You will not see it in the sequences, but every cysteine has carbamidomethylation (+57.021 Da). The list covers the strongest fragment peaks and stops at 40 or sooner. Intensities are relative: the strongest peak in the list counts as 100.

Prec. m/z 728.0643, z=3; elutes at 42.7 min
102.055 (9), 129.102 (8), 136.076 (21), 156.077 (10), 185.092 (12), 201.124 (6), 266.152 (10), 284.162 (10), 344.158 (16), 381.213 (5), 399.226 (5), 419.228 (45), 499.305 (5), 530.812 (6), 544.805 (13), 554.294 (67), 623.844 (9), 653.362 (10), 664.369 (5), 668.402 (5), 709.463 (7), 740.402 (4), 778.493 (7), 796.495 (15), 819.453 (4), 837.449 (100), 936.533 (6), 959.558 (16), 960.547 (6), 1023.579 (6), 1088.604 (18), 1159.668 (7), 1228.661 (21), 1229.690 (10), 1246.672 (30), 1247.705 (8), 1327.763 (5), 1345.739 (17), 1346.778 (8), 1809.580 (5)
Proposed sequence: KPGISLLSYEASVPSVPISTH (near certain, 99%)
Modified residues: none | Molecular formula: C99H160N24O31 | Mass error: +1.3 ppm | Share of listed intensity explained: 83% | From protein: Thyroglobulin (TG, P01266) | Organism: Homo sapiens | Neutral mass: 2181.171 Da | Order not fixed by the main ion series: K1-L7, A11-S12, P17-I18, S19-T20
Fragment ions:
156.077 y1 +H
344.158 y3 +ST
554.294 y5 +PI
653.362 y6 +V
740.402 y7 +S
837.449 y8 +P
419.228 y8^2+
709.463 b7
796.495 b8 +S
959.558 b9 +Y
1088.604 b10 +E
544.805 b10^2+
1246.672 b12 +AS
623.844 b12^2+
1345.739 b13 +V
266.152 b3-NH3
1228.661 b12-H2O
664.369 b13-H2O^2+
185.092 int. PS
201.124 int. IS
284.162 int. SVP
381.213 int. PSVP
399.226 int. PIST
102.055 imm E
136.076 imm Y

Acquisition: Origin (species): Homo sapiens. Which fragmentation method? HCD.